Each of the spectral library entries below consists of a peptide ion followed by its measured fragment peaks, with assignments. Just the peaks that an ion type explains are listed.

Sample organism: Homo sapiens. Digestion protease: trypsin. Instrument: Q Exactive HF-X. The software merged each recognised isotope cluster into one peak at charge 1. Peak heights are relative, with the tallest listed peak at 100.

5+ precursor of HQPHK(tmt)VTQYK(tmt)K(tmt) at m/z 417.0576
101.071 3 immonium Q
110.072 84 immonium H
136.076 12 immonium Y
230.171 100 intact tag
248.115 3 b2-H2O+
249.099 10 b2-NH3+
266.126 14 b2+
376.276 16 y1+
500.238 25 b4+
592.380 3 internal-PHK(tmt)
733.535 8 y2+
829.502 7 a5+
857.496 16 b5+
896.599 16 y3+
1024.657 16 y4+
1125.706 19 y5+
1224.775 7 y6+
1582.038 7 y7+
Match probability: 99%